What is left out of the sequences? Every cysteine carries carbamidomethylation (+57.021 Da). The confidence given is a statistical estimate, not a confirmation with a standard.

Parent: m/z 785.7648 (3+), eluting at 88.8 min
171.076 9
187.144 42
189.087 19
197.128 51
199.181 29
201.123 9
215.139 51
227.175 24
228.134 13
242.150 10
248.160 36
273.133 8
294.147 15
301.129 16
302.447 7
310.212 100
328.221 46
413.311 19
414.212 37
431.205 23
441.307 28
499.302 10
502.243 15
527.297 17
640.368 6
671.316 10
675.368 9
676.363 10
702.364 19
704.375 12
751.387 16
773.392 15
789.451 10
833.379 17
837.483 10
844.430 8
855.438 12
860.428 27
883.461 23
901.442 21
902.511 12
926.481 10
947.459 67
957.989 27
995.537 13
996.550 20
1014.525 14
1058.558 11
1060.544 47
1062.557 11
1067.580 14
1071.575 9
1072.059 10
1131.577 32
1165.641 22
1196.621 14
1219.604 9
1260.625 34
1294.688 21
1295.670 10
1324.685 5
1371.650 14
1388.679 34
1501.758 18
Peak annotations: 187.144 [a2]; 197.128 [b2-H2O]; 199.181 [int. LI-CO]; 201.123 [int. LS]; 215.139 [b2]; 227.175 [int. LI]; 228.134 [int. IN]; 242.150 [int. LQ]; 273.133 [int. NW-CO]; 294.147 [y2]; 301.129 [int. NW]; 310.212 [b3-H2O]; 328.221 [b3]; 413.311 [a4]; 414.212 [int. INW]; 431.205 [y3]; 441.307 [b4]; 502.243 [y4]; 527.297 [int. IINW]; 702.364 [y6]; 751.387 [y14^2]; 773.392 [y7]; 837.483 [b7-NH3]; 844.430 [y15^2]; 860.428 [y8]; 883.461 [y9-CH4SO]; 901.442 [y16^2]; 947.459 [y9]; 957.989 [y17^2]; 996.550 [y10-CH4SO]; 1014.525 [y18^2]; 1060.544 [y10]; 1062.557 [y19-NH3^2]; 1067.580 [y11-CH4SO]; 1131.577 [y11]; 1196.621 [y12-CH4SO]; 1260.625 [y12]; 1324.685 [y13-CH4SO]; 1371.650 [y13-NH3]; 1388.679 [y13]; 1501.758 [y14]
Candidate: ITLIINWLQEALSSASLAHM(ox)K
Certainty: confident
Also possible: none close
PTMs: oxidation on M20 | Formula: C106H175N27O31S | Calculated mass: 2354.2668 Da | Mass error: +2.4 ppm | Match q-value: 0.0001 | Source protein: Apolipoprotein B-100 (APOB, P04114) | Protein's organism: Homo sapiens

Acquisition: The biological source of the sample is Homo sapiens. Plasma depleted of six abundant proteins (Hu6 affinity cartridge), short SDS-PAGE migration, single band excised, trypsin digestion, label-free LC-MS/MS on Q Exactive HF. Conditions of this sample: material: depleted plasma; treatment: adalimumab; clinical group: axial spondyloarthritis, non-responder. Protease: trypsin. The instrument was Q Exactive HF.